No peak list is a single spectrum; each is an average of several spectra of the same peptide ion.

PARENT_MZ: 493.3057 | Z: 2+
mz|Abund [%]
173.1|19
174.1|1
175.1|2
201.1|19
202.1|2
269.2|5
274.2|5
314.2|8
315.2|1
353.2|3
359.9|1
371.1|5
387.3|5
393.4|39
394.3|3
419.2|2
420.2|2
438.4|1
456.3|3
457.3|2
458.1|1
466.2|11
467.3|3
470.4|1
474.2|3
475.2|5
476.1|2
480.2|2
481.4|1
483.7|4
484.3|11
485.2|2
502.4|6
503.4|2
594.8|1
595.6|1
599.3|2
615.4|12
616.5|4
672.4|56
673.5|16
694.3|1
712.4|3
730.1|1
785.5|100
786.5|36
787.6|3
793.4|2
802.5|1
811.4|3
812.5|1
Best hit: SILGIDIVR (confident)
Theoretical neutral mass: 984.5968 Da
Bonds covered: 7 of 8
Order not fixed by the main ion series: S1-I2
Peak labels:
  175.1 y1
  274.2 y2
  387.3 y3
  502.4 y4
  615.4 y5
  672.4 y6
  785.5 y7
  393.4 y7^2
  201.1 b2
  314.2 b3
  371.1 b4
  599.3 b6
  712.4 b7
  811.4 b8
  353.2 b4-H2O
  466.2 b5-H2O
  173.1 a2
  456.3 a5
  503.4 y4 isotope
  616.5 y5 isotope
  673.5 y6 isotope
  786.5 y7 isotope
  812.5 b8 isotope

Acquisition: Origin (species): Rattus norvegicus. Fragmentation = CID. Expect fragment mass errors of up to 0.5 m/z.